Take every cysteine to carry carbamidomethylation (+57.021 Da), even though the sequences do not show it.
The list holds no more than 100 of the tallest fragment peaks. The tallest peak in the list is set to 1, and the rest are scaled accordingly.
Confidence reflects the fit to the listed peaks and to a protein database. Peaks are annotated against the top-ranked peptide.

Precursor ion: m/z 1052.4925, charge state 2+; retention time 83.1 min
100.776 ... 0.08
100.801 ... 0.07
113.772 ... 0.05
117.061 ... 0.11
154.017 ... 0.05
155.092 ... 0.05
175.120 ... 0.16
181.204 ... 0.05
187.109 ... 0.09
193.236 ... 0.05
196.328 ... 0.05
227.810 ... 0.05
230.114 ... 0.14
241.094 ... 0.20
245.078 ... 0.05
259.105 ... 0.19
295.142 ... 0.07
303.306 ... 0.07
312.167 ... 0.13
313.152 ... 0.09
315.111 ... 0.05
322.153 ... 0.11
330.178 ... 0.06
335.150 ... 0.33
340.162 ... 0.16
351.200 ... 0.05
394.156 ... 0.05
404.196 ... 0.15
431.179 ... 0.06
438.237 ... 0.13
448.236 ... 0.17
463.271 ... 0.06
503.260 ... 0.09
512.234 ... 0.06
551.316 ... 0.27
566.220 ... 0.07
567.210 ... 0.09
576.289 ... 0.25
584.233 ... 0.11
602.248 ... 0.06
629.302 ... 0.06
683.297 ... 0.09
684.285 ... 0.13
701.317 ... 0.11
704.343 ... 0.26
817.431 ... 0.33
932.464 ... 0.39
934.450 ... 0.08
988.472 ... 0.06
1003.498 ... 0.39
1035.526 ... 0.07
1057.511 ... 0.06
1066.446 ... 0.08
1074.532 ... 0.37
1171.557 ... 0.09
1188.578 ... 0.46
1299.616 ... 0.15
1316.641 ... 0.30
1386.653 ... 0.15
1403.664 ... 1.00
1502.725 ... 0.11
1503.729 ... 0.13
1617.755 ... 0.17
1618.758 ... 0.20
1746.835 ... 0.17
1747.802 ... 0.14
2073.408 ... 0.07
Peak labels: {"175.120": "y(1)", "335.150": "y(2)", "448.236": "y(3)", "576.289": "y(4)", "704.343": "y(5)", "817.431": "y(6)", "932.464": "y(7)", "1003.498": "y(8)", "1074.532": "y(9)", "1188.578": "y(10)", "1316.641": "y(11)", "1403.664": "y(12)", "1502.725": "y(13)", "1617.755": "y(14)", "1746.835": "y(15)", "259.105": "b(3)", "602.248": "b(6)", "701.317": "b(7)", "1057.511": "y(9)-NH3", "1171.557": "y(10)-NH3", "1299.616": "y(11)-NH3", "1386.653": "y(12)-NH3", "241.094": "b(3)-H2O", "340.162": "b(4)-H2O", "584.233": "b(6)-H2O", "683.297": "b(7)-H2O", "684.285": "b(7)-NH3", "187.109": "internal SV", "245.078": "internal ED", "431.179": "internal SVED", "1503.729": "y(13) isotope", "1618.758": "y(14) isotope"}
Proposed peptides:
- GNSVEDVSQNAADLQQICR - 99%
Modified residues: only the fixed ones; Bond coverage: 16 of 18; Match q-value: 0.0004; Precursor neutral mass: 2102.970 Da; Peptide ends: one end was not made by the enzyme; Residues the ladder does not order: G1-S3

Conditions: Digestion: trypsin. Fragmentation was carried out by HCD.